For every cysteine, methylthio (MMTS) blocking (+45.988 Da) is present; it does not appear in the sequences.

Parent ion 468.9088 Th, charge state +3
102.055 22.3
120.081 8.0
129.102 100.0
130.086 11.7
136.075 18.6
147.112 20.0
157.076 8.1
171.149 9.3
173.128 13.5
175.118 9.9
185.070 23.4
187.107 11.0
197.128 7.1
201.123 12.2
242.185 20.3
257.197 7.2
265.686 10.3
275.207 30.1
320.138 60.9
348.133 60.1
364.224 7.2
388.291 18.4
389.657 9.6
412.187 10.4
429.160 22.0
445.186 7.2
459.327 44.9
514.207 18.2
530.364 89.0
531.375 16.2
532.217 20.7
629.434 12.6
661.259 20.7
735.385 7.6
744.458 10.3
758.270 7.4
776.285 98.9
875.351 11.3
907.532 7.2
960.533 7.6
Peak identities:
ion	m/z
a(1)	102.055
y(1)-H2O	129.102
y(1)-NH3	130.086
y(1)	147.112
y(2)-H2O	242.185
y(5)^2+	265.686
y(4)	459.327
y(5)	530.364
y(6)	629.434
Candidate: EESWDEVAKALK, probability 70%
Observed mass: 1403.705 Da

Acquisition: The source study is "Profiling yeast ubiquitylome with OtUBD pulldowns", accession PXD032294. The sample material stems from Saccharomyces cerevisiae. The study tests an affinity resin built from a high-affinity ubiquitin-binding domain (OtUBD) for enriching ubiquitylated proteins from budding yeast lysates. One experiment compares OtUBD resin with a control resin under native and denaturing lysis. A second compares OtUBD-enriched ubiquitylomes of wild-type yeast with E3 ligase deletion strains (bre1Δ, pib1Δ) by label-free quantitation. Proteolysis was carried out with trypsin. Acquisition was done on Q Exactive.